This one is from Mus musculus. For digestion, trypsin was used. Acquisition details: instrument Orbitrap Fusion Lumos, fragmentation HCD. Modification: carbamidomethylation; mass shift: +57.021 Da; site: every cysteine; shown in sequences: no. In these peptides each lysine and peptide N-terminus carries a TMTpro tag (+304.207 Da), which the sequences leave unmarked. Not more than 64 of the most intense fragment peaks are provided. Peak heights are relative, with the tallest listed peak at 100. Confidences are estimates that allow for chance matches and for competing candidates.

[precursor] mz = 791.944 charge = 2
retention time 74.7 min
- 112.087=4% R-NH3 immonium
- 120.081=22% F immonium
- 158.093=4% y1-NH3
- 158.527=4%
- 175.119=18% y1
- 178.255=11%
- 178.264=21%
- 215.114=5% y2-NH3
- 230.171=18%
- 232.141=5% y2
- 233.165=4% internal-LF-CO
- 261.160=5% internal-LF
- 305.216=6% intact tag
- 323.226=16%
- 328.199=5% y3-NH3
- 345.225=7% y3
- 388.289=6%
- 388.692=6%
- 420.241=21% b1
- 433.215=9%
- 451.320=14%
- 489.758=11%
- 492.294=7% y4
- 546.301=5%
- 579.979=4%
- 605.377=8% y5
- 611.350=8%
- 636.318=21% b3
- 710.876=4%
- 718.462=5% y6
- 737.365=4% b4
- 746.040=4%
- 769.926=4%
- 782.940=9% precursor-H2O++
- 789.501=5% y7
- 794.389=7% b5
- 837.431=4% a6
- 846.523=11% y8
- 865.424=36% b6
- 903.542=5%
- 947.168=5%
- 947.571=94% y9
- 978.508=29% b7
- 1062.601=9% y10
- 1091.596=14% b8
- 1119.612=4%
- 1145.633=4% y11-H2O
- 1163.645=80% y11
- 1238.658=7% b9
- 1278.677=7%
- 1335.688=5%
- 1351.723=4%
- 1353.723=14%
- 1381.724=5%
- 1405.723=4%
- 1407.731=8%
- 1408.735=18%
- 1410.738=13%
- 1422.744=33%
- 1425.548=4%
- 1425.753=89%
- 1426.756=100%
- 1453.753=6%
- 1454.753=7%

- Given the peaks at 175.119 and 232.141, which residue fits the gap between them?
  gap=57.022; residue=glycine (G); residue mass=57.021

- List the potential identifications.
  DTDTGALLFIGR
Assignment confidence: 0.99

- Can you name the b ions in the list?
  b1, b3, b4, b5, b6, b7, b8 and b9.

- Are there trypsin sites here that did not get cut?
  None present.

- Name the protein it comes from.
  Pigment epithelium-derived factor (Serpinf1, P97298), residues 399 to 410.

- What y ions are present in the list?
  y1, y2, y3, y4, y5, y6, y7, y8, y9, y10 and y11.